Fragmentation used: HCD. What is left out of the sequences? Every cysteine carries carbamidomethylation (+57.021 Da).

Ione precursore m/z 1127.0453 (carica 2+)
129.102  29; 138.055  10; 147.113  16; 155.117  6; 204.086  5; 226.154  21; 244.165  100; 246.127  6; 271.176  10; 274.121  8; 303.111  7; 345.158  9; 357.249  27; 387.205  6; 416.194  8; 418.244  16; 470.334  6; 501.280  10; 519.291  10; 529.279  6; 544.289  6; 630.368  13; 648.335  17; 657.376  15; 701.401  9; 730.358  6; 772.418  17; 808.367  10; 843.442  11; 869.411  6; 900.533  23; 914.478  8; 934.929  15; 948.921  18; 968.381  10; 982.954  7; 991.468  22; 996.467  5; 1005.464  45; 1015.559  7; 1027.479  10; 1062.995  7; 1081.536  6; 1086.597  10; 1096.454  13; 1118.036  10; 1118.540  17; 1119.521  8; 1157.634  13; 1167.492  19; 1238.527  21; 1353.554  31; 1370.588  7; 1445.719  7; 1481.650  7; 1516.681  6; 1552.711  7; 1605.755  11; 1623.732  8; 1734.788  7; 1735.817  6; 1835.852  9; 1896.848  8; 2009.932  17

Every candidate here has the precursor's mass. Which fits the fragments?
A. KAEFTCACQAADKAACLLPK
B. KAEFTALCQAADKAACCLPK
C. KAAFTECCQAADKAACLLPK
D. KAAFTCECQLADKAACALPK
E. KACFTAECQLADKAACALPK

Answer: C

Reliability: secure, 99%
Ions assigned:
129.10,y1-H2O
147.11,y1
226.15,y2-H2O
244.17,y2
246.13,int. CL-CO
271.18,b3
274.12,int. CL
303.11,int. AAC
345.16,int. ACL
357.25,y3
387.21,int. CLL
416.19,int. AACL
418.24,b4
470.33,y4
501.28,b5-H2O
519.29,b5
630.37,y5
648.34,b6
701.40,y6
808.37,b7
900.53,y8
948.92,b17++
982.95,y17-H2O++
996.47,b18-H2O++
1005.46,b18++
1015.56,y9
1027.48,y18++
1063.00,y19++
1086.60,y10
1096.45,b9
1118.04,prec-H2O++
1118.54,prec-NH3++
1157.63,y11
1167.49,b10
1238.53,b11
1353.55,b12
1445.72,y13
1481.65,b13
1605.76,y14
1623.73,b15
1734.79,y15
1835.85,y16
1896.85,b17
2009.93,b18